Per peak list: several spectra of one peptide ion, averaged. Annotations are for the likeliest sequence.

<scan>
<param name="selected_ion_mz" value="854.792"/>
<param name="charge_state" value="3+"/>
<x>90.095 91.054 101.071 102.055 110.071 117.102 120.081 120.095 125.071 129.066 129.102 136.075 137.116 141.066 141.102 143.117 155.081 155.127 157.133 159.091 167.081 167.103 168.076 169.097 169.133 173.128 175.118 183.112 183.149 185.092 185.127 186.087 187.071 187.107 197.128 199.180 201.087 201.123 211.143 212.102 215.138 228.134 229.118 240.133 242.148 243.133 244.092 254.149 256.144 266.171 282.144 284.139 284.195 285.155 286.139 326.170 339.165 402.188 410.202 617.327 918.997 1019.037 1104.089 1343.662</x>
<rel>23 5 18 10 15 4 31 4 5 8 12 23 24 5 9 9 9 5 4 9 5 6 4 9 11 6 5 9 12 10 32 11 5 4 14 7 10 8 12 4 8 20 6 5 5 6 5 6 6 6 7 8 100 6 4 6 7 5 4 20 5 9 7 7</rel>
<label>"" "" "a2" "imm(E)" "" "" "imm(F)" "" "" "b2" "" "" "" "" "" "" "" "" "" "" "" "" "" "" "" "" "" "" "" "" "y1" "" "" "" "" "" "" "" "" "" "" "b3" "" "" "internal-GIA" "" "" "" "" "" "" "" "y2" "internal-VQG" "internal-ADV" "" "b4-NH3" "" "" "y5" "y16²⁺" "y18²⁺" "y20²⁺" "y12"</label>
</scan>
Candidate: GAVQGIAELITR(+10.01)PGLMNVDFADVR(+10.01)
How sure: 90%
Runners-up: n/a
Molecular formula: C99[13C]12H184N24[15N]8O34S | Calculated monoisotopic mass: 2561.3539 Da | From protein: Cell division protein FtsZ (ftsZ, P0A9A6) | Organism: Escherichia coli | Stretches of unproven order: G1-A2, G5-I6, A7-E8, L9-R12, P13-D19, F20-D22

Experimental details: Sample: Escherichia coli. These are HCD spectra.